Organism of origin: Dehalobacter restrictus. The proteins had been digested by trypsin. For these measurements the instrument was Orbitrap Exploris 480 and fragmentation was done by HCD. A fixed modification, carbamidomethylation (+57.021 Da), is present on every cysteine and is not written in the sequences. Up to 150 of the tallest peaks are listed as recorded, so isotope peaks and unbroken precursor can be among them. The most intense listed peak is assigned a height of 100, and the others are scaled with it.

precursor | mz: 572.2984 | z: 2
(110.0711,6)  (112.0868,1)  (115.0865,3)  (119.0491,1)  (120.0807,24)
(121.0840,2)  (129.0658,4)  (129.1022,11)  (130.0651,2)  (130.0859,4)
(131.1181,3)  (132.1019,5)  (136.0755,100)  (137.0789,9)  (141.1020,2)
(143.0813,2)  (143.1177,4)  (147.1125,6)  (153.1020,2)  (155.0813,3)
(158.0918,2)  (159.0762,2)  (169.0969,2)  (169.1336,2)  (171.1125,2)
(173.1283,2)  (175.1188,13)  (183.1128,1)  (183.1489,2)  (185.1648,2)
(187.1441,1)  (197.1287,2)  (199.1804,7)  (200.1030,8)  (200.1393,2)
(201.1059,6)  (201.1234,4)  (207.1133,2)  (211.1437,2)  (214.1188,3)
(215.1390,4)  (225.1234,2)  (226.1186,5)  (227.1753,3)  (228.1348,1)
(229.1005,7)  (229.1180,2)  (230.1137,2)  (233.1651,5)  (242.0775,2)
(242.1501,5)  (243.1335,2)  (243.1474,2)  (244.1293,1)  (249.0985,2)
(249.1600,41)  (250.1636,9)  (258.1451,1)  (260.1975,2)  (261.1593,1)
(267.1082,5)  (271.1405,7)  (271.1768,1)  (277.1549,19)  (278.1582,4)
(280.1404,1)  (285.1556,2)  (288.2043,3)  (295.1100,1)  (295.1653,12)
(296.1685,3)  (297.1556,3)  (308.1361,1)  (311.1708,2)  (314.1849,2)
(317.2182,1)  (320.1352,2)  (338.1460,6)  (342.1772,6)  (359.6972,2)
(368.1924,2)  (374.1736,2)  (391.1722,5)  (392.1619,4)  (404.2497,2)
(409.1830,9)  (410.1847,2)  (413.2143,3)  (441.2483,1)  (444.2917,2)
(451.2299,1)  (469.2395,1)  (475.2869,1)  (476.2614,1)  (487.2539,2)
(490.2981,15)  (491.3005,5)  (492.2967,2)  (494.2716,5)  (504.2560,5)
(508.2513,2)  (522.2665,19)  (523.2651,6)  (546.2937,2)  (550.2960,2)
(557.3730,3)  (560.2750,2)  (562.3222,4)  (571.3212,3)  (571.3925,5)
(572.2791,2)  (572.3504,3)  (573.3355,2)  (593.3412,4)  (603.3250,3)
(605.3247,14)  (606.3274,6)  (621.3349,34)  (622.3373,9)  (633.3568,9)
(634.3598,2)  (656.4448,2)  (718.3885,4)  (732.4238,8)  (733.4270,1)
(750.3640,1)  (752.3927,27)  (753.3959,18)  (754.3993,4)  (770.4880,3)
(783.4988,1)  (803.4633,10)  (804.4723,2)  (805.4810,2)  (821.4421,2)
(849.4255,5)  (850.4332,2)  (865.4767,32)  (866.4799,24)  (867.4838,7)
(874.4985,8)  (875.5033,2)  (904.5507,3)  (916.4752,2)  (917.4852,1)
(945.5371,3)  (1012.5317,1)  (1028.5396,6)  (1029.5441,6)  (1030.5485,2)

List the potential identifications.
EHAALVPMYL
Confidence in the match: secure, 99%

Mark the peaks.
132.1019 = y1 +L | 295.1653 = y2 +Y | 267.1082 = b2 +EH | 338.1460 = b3 +A | 409.1830 = b4 +A | 522.2665 = b5 +L | 621.3349 = b6 +V | 311.1708 = b6(2+) | 718.3885 = b7 +P | 359.6972 = b7(2+) | 849.4255 = b8 +M | 277.1549 = y2-H2O | 249.0985 = b2-H2O | 320.1352 = b3-H2O | 391.1722 = b4-H2O | 504.2560 = b5-H2O | 603.3250 = b6-H2O | 494.2716 = a5 | 593.3412 = a6 | 280.1404 = internal HAA | 392.1619 = internal PMY | 110.0711 = immonium H | 136.0755 = immonium Y | 137.0789 = immonium Y iso1 | 278.1582 = y2-H2O iso1 | 296.1685 = y2 iso1 | 410.1847 = b4 iso1 | 523.2651 = b5 iso1 | 622.3373 = b6 iso1 | 850.4332 = b8 iso1

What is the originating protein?
Aconitate hydratase (GQ588_09295, A0A857DHP5), residues 534 to 543.

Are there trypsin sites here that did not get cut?
Count: 0.

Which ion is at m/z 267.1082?
The signal at m/z 267.1082 is annotated b2: the first 2 residues (EH), charge 1+.